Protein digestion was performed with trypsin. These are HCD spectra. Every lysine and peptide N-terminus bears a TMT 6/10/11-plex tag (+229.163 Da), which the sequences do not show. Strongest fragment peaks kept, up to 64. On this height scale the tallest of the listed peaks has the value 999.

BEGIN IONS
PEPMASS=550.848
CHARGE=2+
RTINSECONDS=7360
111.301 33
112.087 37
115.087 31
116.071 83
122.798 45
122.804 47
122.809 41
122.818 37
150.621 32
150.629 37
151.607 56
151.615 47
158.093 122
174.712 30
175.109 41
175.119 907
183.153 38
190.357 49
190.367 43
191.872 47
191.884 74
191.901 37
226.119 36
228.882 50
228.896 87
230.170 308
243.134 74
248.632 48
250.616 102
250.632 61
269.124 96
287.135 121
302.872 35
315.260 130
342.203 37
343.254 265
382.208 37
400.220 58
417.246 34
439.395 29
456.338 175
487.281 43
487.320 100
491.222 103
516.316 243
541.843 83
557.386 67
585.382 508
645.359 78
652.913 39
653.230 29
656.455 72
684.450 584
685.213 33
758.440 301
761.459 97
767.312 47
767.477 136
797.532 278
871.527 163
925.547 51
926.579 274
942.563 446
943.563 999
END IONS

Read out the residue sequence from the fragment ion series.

Precursor (2+) at m/z 550.848: neutral mass 1099.681 Da.

y ladder as read from the C-terminus, with water plus a proton (19.018) as the base:
y1 175.119: +156.101 = R
y3 417.246: +242.127 = a gap, perhaps E + L/I
y4 516.316: +99.070 = V
y5 645.359: +129.043 = E
y6 758.440: +113.081 = L/I
From the last y ion up to MH+: 342.25 = L/I with the terminal +229.16

b series, N-terminal residue first, counted from a proton (1.007):
b1 343.254: +342.247 = L/I with the terminal +229.16
b2 456.338: +113.084 = L/I
b3 585.382: +129.044 = E
b4 684.450: +99.068 = V
b5 797.532: +113.082 = L/I
b6 926.579: +129.047 = E
End of the b ladder to MH+ - H2O: 156.10 = R

LLEVLER matches; calculated mass 1099.680 Da. The steps do not tell L from I, so the letters chosen there are not shown by the ladders.

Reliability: 99%
Identified fragments: y1 175.119; y3 417.246; y4 516.316; y5 645.359; y6 758.440; b1 343.254; b2 456.338; b3 585.382; b4 684.450; b5 797.532; b6 926.579; y1-NH3 158.093; y2-NH3 287.135; y3-NH3 400.220; a1 315.260; a3 557.386; a4 656.455; precursor-H2O 2+ 541.843; internal LE 243.134; internal LEV 342.203; immonium R-NH3 112.087; intact tag 230.170